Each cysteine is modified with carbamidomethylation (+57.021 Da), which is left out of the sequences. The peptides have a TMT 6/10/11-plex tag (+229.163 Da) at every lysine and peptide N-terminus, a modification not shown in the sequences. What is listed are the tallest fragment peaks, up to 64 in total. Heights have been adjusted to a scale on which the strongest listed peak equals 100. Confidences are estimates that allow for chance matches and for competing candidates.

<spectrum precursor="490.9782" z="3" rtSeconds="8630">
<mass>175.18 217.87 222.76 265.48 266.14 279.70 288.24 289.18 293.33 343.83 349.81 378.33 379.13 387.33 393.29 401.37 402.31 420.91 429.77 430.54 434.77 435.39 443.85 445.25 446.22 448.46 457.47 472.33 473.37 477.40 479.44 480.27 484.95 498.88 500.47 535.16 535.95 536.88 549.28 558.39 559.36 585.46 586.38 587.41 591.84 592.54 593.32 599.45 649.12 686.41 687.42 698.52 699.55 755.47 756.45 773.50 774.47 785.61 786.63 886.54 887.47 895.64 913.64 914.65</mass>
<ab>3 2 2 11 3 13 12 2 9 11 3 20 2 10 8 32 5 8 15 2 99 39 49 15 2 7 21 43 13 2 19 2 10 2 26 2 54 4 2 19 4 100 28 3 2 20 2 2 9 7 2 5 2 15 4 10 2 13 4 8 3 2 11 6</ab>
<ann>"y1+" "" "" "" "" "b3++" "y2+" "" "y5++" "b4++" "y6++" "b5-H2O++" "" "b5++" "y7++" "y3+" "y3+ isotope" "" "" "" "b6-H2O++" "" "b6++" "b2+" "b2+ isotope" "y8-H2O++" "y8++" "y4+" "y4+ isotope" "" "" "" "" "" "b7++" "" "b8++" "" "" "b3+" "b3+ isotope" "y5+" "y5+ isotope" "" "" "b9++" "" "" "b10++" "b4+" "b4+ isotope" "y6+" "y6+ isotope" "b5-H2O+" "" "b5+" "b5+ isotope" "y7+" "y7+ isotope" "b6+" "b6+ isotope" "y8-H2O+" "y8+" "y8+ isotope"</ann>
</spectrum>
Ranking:
1. NTIQSIIAIIR - 99%
Modifications: only the fixed ones
Elemental formula: C63[13C]4H120N17[15N]O18
Monoisotopic mass: 1469.9133 Da
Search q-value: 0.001
Precursor neutral mass: 1469.913 Da
Specificity: one end was not made by the enzyme
Order not fixed by the main ion series: N1-T2

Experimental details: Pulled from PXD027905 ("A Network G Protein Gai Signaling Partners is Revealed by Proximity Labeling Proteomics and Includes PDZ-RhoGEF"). Derived from Homo sapiens. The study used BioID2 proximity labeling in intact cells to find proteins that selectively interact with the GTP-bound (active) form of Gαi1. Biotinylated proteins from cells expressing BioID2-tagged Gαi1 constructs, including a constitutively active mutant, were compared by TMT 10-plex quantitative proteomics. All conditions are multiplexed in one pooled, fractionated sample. Proteins were subjected to digestion with trypsin. Acquisition details: instrument Orbitrap Fusion, fragmentation CID. MS2 resolution: low (0.5 m/z tolerance).